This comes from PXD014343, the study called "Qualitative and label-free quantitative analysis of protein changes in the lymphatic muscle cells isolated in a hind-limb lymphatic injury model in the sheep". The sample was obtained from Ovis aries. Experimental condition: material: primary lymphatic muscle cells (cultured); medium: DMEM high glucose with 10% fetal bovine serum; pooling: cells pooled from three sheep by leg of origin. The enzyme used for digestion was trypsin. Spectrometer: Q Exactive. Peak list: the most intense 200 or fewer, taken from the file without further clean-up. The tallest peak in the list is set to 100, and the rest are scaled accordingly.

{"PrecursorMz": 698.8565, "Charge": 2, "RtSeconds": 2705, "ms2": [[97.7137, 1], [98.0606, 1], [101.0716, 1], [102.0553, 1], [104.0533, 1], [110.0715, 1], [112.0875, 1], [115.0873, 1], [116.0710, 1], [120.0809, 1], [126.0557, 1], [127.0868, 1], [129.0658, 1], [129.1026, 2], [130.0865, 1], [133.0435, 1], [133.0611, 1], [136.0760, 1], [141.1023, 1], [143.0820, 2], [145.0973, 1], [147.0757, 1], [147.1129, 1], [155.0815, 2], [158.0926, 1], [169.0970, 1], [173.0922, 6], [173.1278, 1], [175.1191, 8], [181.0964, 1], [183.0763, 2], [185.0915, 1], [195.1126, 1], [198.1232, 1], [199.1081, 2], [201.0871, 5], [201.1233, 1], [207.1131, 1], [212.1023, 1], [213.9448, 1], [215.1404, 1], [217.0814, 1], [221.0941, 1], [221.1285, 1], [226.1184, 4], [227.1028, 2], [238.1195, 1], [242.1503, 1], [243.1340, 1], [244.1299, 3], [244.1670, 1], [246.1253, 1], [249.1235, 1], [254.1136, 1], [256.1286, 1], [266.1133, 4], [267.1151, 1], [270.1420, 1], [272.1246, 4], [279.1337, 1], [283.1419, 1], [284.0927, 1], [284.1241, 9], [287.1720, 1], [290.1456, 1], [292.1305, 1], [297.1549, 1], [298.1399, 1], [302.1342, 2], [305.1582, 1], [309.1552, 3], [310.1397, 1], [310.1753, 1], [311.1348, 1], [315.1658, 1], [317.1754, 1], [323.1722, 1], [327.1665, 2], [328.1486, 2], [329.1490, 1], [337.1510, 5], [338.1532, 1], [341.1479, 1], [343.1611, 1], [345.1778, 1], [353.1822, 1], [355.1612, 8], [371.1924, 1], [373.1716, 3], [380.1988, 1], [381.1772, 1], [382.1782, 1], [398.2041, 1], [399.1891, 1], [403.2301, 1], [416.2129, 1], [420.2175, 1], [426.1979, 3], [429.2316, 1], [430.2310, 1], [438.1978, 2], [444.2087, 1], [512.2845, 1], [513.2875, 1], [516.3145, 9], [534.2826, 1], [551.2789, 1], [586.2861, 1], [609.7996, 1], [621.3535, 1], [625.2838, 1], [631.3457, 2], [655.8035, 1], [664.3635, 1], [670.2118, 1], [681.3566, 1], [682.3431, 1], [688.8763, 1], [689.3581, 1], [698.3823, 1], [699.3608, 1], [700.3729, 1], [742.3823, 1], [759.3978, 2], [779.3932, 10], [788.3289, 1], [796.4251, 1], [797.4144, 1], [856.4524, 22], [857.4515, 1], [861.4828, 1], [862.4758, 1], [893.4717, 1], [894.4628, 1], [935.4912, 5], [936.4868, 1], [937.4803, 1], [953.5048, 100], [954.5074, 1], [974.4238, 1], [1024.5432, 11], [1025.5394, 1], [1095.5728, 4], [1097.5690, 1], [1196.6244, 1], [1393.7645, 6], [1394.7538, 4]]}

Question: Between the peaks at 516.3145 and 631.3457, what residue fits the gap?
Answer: The interval measures 115.0312 and matches aspartate (D), residue mass 115.0269.

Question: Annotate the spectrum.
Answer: 101.0716 [imm Q]; 102.0553 [a1]; 112.0875 [imm R-NH3]; 115.0873 [int(AA-CO)]; 141.1023 [int(AP-CO)]; 143.0820 [int(AA)]; 158.0926 [y1-NH3]; 169.0970 [int(AP)]; 173.0922 [a2]; 175.1191 [y1]; 183.0763 [b2-H2O]; 195.1126 [int(PP)]; 198.1232 [int(PQ-CO)]; 201.0871 [b2]; 226.1184 [int(PQ)]; 244.1299 [int(ATA)]; 284.1241 [b3-H2O]; 290.1456 [y2]; 302.1342 [b3]; 315.1658 [int(ATAA)]; 323.1722 [int(PPQ)]; 341.1479 [int(PQD)]; 345.1778 [a4]; 355.1612 [b4-H2O]; 373.1716 [b4]; 380.1988 [y6(2+)]; 403.2301 [y3]; 416.2129 [a5]; 420.2175 [y7-NH3(2+)]; 426.1979 [b5-H2O]; 438.1978 [int(PPQD)]; 444.2087 [b5]; 516.3145 [y4]; 551.2789 [int(PPQDL)]; 631.3457 [y5]; 664.3635 [int(PPQDLL)]; 682.3431 [int(PQDLLD)]; 759.3978 [y6]; 856.4524 [y7]; 857.4515 [y7 iso1]; 935.4912 [y8-H2O]; 936.4868 [y8-H2O iso1]; 953.5048 [y8]; 954.5074 [y8 iso1]; 1024.5432 [y9]; 1025.5394 [y9 iso1]; 1095.5728 [y10]; 1196.6244 [y11]

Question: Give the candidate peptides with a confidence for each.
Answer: EATAAPPQDLLDR (99%)